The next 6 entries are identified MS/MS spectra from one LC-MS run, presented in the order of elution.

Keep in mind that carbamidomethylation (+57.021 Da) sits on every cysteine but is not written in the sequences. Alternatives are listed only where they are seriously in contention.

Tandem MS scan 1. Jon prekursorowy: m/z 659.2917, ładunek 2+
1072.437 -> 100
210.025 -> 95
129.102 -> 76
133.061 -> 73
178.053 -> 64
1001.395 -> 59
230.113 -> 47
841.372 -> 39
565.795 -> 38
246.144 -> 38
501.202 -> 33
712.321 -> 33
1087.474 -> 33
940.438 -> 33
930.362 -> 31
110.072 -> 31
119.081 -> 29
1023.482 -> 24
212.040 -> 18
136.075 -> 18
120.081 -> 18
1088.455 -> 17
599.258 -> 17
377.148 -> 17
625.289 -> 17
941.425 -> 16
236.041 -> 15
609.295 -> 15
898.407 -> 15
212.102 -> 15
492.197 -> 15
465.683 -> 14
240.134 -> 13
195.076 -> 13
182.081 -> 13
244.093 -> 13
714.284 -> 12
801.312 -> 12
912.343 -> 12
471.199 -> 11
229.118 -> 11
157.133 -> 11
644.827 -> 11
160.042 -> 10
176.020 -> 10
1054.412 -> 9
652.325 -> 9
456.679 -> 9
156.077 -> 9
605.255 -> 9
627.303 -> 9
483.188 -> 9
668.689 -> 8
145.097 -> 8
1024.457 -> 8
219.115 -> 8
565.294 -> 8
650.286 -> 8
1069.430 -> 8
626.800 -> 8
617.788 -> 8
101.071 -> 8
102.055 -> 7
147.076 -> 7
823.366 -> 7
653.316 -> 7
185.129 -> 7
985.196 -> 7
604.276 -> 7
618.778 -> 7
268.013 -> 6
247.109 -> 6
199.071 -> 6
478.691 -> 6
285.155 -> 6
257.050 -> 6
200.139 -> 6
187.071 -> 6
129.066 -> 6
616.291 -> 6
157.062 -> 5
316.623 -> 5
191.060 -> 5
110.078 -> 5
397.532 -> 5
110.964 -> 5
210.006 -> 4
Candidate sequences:
1. TQM(+15.99)VESGTERY selected as M+1	99%
Explained intensity: 21%
Protein match: Engulfment and cell motility protein 1 (ELMO1, Q92556)
Peaks accounted for:
ion	m/z
b2	230.113
y7	841.372
y6	712.321
y9	1087.474
y8	940.438
imm. Y	136.075
y10-18^2	599.258
b3	377.148
y5	625.289
b2-18	212.102
y1	182.081
b5	605.255
prec-17^2	650.286
imm. Q	101.071
imm. E	102.055
y7-18	823.366

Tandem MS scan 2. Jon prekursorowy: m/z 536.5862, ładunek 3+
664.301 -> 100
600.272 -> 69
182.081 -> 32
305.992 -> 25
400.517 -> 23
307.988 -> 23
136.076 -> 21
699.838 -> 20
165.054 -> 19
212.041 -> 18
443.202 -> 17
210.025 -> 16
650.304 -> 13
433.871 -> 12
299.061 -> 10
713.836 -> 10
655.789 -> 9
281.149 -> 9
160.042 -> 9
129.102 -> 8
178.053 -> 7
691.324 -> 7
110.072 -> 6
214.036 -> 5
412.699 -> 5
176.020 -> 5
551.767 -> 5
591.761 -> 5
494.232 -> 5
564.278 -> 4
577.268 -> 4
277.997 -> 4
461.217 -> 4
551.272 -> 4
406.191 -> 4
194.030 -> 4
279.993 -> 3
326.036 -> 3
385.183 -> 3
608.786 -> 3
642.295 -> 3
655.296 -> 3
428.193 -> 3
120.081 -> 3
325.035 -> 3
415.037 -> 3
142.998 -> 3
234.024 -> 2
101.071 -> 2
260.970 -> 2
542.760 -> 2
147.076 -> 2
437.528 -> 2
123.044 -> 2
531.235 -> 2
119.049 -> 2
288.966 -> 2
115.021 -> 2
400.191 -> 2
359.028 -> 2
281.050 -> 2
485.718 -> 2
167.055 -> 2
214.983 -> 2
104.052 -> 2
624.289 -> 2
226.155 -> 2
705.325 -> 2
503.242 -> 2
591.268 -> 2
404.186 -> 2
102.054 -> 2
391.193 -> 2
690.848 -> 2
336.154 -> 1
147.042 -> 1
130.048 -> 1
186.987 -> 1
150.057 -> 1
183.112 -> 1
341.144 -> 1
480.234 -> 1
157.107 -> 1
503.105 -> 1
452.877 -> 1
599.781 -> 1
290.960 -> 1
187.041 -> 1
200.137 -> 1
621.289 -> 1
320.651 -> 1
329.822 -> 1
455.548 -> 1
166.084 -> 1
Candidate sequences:
1. RENMHRYPN(+0.98)QVY	90%
2. RENMHRYPNQ(+0.98)VY	5%
Precursor mass error: +3.5 ppm
Explained intensity: 46%
Protein match: Major prion protein (PRNP, P04156)
Peaks accounted for (best match):
ion	m/z
b10^2	664.301
b9^2	600.272
y1	182.081
imm. Y	136.076
b11^2	713.836
b10-17^2	655.789
y2	281.149
imm. H	110.072
b6^2	412.699
b9-17^2	591.761
b7^2	494.232
b10-18^2	655.296
imm. Q	101.071
b8^2	542.760
b4	531.235
b3	400.191
b7-17^2	485.718
imm. M	104.052
b11-17^2	705.325
a4	503.242
b9-18^2	591.268
b6-17^2	404.186
imm. E	102.054
internal PN(+0.98)Q	341.144
y5	621.289

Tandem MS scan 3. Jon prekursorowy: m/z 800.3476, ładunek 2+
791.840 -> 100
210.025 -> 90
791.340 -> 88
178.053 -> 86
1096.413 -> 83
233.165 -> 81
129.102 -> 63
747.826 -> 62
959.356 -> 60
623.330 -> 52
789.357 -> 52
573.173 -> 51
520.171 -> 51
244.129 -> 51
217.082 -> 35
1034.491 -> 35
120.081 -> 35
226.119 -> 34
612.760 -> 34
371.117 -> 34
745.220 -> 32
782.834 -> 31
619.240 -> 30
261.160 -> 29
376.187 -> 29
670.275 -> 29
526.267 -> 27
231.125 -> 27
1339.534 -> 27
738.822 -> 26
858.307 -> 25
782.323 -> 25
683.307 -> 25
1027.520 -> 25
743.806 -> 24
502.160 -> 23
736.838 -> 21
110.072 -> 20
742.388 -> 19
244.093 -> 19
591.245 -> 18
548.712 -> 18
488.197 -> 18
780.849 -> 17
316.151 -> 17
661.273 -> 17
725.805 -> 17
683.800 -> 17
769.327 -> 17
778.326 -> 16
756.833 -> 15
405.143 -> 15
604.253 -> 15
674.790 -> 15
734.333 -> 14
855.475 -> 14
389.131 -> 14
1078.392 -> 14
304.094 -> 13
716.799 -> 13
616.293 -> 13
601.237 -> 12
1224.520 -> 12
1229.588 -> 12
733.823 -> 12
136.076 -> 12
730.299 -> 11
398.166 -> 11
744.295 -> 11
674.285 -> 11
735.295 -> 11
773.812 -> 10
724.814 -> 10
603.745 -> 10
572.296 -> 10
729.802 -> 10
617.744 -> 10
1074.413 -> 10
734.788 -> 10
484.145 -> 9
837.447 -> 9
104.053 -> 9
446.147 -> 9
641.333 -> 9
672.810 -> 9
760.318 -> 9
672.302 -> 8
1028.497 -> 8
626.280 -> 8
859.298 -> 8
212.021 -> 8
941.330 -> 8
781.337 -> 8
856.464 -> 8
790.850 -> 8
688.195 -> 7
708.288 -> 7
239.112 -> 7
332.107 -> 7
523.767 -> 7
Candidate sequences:
1. LFDKHTLGDSDNES with a sodium ion in place of a proton (+21.982 Da) (unlocalised)	90%
Protein match: Ferritin heavy chain (FTH1, P02794)
Peaks accounted for:
ion	m/z
prec-17^2	791.840
prec-18^2	791.340
y10	1096.413
a2	233.165
b13^2	747.826
y9	959.356
b5-18	623.330
y5	573.173
internal DK	244.129
imm. F	120.081
y11^2	612.760
y3	371.117
y7	745.220
b2	261.160
b3	376.187
y12^2	670.275
y12	1339.534
b13-18^2	738.822
y8	858.307
b9	1027.520
y13^2	743.806
imm. H	110.072
b6	742.388
y10^2	548.712
y12-18^2	661.273
y11-17^2	604.253
b7	855.475
y10-18	1078.392
y11	1224.520
b11	1229.588
y13-17^2	735.295
y11-18^2	603.745
y13-18^2	734.788
b7-18	837.447
b5	641.333
y9-18	941.330
y6	688.195
internal HT	239.112

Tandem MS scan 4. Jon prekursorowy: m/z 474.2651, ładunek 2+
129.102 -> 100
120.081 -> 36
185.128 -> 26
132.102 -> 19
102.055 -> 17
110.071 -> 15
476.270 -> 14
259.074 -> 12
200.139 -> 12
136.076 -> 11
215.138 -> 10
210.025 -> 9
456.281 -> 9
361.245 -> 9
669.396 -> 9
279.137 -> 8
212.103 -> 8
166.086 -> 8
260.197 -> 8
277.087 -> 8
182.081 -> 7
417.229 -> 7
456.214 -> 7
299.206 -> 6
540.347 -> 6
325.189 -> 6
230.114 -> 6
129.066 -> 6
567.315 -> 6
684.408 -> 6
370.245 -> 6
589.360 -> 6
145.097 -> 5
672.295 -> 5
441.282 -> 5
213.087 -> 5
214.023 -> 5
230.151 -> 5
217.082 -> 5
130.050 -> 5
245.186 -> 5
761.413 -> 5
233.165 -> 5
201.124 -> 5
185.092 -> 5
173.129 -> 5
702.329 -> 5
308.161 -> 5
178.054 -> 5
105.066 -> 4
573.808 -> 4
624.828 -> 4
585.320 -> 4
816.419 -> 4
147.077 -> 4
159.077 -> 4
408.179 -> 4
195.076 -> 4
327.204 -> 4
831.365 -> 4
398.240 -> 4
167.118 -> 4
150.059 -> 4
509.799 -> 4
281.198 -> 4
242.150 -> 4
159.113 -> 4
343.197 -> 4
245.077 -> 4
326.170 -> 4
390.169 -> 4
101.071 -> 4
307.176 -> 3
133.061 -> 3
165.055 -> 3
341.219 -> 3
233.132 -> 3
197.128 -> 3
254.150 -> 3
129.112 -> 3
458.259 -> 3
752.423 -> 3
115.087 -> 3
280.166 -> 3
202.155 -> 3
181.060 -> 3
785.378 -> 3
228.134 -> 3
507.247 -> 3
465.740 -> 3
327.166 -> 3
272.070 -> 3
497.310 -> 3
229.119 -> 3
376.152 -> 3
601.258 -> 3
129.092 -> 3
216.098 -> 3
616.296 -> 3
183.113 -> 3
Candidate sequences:
1. AKVAAVEM(+15.99)L	90%
Precursor mass error: -0.1 ppm
Explained intensity: 18%
Protein match: Unconventional myosin-Id (MYO1D, O94832)
Cleavage: one end was not made by the enzyme
Peaks accounted for:
ion	m/z
y1	132.102
imm. E	102.055
b2	200.139
y2-64	215.138
b7	669.396
y2	279.137
b3	299.206
b6	540.347
b4	370.245
b5	441.282
y6-64	585.320
b8	816.419
y3	408.179
b3-18	281.198
y3-18	390.169
y4	507.247
b2-17	183.113

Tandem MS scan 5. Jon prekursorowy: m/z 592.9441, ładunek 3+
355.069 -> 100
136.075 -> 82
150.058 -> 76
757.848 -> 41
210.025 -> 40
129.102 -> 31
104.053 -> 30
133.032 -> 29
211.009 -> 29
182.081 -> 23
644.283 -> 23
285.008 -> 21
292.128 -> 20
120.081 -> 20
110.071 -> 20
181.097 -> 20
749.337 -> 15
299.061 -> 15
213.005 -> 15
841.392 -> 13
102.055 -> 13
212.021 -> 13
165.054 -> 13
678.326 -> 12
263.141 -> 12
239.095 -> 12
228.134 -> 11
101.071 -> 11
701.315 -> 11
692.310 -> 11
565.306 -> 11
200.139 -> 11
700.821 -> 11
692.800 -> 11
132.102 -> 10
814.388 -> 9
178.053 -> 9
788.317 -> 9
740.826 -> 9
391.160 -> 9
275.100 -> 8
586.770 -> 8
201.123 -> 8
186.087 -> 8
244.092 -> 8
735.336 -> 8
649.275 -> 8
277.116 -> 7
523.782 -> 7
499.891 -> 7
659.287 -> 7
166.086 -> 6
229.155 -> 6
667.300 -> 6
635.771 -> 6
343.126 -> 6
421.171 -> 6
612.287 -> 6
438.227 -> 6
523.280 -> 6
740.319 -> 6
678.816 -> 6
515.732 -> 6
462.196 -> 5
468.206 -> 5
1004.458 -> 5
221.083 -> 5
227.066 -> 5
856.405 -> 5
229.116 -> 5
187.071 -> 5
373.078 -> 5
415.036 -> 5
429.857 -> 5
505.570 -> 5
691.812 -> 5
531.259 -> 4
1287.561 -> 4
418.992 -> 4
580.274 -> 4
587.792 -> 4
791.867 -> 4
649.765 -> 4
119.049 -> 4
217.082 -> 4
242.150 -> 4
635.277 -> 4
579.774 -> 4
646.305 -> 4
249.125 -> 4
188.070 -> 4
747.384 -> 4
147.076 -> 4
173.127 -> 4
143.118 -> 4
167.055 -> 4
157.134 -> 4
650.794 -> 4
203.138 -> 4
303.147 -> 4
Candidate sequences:
1. YQETHEKQQDLNIM	99%
Precursor mass error: -2.5 ppm
Explained intensity: 36%
Protein match: Microtubule-associated protein 1B (MAP1B, P46821)
Cleavage: one end was not made by the enzyme
Peaks accounted for:
ion	m/z
imm. Y	136.075
y1	150.058
b12^2	757.848
imm. M	104.053
b10^2	644.283
b2	292.128
imm. H	110.071
b12-17^2	749.337
imm. E	102.055
y2	263.141
imm. Q	101.071
b11-17^2	692.310
b11^2	700.821
b13^2	814.388
b6	788.317
b2-17	275.100
b9^2	586.770
b5	659.287
b10-17^2	635.771
b3	421.171
b11-18^2	691.812
b10	1287.561
b10-18^2	635.277

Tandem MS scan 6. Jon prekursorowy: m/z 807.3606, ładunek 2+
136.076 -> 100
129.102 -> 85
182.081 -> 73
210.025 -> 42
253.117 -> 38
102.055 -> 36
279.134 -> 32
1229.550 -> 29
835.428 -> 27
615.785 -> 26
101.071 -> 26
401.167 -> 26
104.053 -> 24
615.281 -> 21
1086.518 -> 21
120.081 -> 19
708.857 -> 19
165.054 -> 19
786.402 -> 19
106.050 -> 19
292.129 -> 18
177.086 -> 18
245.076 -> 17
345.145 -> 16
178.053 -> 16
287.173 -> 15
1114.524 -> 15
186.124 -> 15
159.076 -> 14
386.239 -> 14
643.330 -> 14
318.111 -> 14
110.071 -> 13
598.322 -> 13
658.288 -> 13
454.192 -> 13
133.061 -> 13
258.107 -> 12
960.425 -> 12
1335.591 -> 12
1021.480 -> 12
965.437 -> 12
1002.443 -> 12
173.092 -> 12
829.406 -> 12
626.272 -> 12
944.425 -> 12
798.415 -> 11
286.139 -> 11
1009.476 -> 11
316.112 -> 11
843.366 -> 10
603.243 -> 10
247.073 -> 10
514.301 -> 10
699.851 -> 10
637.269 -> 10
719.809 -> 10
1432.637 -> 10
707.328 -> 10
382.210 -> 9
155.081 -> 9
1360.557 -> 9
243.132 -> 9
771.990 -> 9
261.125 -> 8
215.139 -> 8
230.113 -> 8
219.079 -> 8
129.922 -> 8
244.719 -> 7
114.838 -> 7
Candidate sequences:
1. TGKVGAEDADGIDMAY selected as M+1	99%
Explained intensity: 41%
Protein match: Alanine--tRNA ligase, cytoplasmic (AARS1, P49588)
Peaks accounted for:
ion	m/z
imm. Y	136.076
y1	182.081
y2	253.117
imm. E	102.055
b13	1229.550
b13^2+i	615.785
internal DGID	401.167
imm. M	104.053
b13^2	615.281
b3	287.173
b12	1114.524
b2	159.076
b4	386.239
b7	643.330
internal DMA	318.111
internal GAE	258.107
b9	829.406
b10	944.425
internal DGI	286.139
internal AED	316.112
b6	514.301
b15-18^2	707.328

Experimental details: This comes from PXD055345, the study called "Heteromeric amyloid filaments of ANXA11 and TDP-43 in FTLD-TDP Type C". The sample is from Homo sapiens. Sample details: material: prefrontal cortex, sarkosyl-insoluble filament extract; clinical group: FTLD-TDP type C; extract: sarkosyl-insoluble, chymotrypsin digest; fraction: 1. The digest was prepared with chymotrypsin. The peptide ions were fragmented by HCD; the mass spectrometer was Q Exactive Plus.